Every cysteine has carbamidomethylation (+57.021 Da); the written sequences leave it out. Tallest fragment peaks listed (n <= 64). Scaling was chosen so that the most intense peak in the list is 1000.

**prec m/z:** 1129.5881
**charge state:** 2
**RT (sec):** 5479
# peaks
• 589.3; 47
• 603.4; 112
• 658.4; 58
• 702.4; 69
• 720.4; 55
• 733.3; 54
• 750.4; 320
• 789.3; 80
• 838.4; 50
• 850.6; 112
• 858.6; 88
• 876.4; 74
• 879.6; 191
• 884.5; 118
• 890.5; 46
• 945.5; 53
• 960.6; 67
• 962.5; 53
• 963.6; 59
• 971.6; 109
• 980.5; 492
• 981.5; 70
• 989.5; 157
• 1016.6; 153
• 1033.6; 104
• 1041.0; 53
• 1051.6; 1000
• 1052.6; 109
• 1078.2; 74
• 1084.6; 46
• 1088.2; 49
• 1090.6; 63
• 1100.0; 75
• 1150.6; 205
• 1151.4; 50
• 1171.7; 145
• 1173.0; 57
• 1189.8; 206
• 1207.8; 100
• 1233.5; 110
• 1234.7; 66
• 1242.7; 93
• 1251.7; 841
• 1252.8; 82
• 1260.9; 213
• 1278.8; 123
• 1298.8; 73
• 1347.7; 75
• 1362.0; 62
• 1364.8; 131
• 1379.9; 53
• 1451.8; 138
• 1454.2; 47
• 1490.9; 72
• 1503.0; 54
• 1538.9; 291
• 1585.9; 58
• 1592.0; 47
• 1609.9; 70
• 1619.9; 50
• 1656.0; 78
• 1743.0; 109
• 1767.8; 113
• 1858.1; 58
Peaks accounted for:
y5 603.4
y6 +F 750.4
y7 +E 879.6
y8 +T 980.5
y9 +A 1051.6
y10 +V 1150.6
y11 +T 1251.7
y12 +I 1364.8
y13 +S 1451.8
y14 +S 1538.9
y15 +A 1609.9
y17 +GT 1767.8
y17 2+ 884.5
y19 2+ +TY 1016.6
b7 720.4
b12 1207.8
b13 +A 1278.8
b14 +T 1379.9
b16 +EF 1656.0
b17 +S 1743.0
y8-H2O 962.5
y8-NH3 963.6
y9-H2O 1033.6
y12-NH3 1347.7
y15-H2O 1592.0
b7-H2O 702.4
b10-H2O 989.5
b11-H2O 1090.6
b12-H2O 1189.8
b13-H2O 1260.9
b15-H2O 1490.9
y8 iso1 981.5
y9 iso1 1052.6
y11 iso1 1252.8
Call: IITYGTASSITVATEFSNNLR
Confidence: firm
Other possibilities: none in contention
Modified residues: none
Molecular formula: C99H160N26O34
Theoretical neutral mass: 2257.1590 Da
Intensity explained: 75%
Bonds covered: 14 of 20
From protein: Transcriptional regulator (mhp101, Q601V0)
Residues: 123-143
Measured neutral mass: 2257.162 Da

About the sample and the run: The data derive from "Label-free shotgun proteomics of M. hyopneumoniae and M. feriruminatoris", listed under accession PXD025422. The study covers Mesomycoplasma hyopneumoniae 232 and Mycoplasma feriruminatoris. Conditions of this sample: strain: 232; material: cells; medium: Hayflick medium without glucose with 0.5% sodium pyruvate; time: 48 h growth. The digest was prepared with trypsin. Mass spectrometer: LTQ Orbitrap Velos. Fragmentation method: CID. Low-resolution MS/MS; allow 0.5 m/z on fragment masses.